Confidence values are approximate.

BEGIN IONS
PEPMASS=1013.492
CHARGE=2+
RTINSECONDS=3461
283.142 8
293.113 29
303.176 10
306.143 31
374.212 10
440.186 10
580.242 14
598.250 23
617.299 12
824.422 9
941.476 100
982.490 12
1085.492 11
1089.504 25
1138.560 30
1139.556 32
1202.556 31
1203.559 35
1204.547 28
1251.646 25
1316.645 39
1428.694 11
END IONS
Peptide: SAFYEILNM[+15.9949]PNLNEAQR [90%]
Calculated monoisotopic mass: 2024.9626 Da
Matched intensity: 75%
Bonds covered: 7 of 16
Peptide ends: one end was not made by the enzyme
Order not shown by the fragments: S1-F3, Y4-E5, N8-M9, P10-L12, N13-E14, Q16-R17
Explained peaks:
293.11  int(YE)
303.18  y2
306.14  b3
374.21  y3
580.24  b5-H2O
598.25  b5
617.30  y5
824.42  b7
941.48  y8
1085.49  b9
1138.56  y10-CH4SO
1139.56  y10-CH4SO isotope
1202.56  y10
1203.56  y10 isotope
1251.65  y11-CH4SO

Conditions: Sample details: organism: Rattus norvegicus; strain: PC12; material: cells; treatment: none (naive); extract: immunoprecipitate, on-bead tryptic digest; mixed pair: Upf1 IP (heavy 18O) and IgG control IP (light 16O). Digestion was done with trypsin. The fragmentation method was HCD, and the measurements were made on Q Exactive.